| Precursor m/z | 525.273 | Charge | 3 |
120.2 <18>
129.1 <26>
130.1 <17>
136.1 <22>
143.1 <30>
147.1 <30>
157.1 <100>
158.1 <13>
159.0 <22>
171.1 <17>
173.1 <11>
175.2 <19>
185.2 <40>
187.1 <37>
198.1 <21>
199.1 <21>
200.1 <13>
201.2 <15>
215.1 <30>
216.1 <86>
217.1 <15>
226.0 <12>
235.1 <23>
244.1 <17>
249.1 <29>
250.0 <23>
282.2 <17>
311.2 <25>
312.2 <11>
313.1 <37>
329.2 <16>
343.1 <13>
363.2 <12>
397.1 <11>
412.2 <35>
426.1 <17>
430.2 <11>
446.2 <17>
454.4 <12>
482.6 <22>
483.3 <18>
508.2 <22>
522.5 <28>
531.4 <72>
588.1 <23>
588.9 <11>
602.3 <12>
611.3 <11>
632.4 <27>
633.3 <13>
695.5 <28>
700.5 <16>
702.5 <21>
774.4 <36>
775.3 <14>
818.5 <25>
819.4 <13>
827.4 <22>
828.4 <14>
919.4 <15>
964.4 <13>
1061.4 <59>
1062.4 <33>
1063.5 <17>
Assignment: ALTNLPHTDFTLCK
Match confidence: 99%
Intensity explained: 36%
Cleavages seen: 9 of 13
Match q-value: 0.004
Source protein: Eukaryotic translation initiation factor 3 subunit K (EIF3K, Q9UBQ5)
Location: 73-86
Species: Homo sapiens
Residues whose order the peaks leave open: A1-L2, T3-N4, T8-D9, F10-T11
Peak labels: y(1) at 147.1, y(2) at 250.0, y(3) at 363.2, y(5) at 611.3, y(7) at 827.4, y(8) at 964.4, y(9) at 1061.4, y(9)²⁺ at 531.4, y(10)²⁺ at 588.1, y(12)²⁺ at 695.5, b(2) at 185.2, y(1)-H2O at 129.1, y(4)-H2O at 446.2, a(2) at 157.1, y(8)²⁺ or b(9)²⁺ at 482.6, y(7) iso1 at 828.4, y(9) iso1 at 1062.4

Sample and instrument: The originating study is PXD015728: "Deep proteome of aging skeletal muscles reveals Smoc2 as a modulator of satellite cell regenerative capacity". Taxon: Homo sapiens. Proteolytic enzyme: trypsin. MS/MS acquired on Orbitrap Fusion Lumos. The fragment scans are low resolution (about ±0.5 m/z).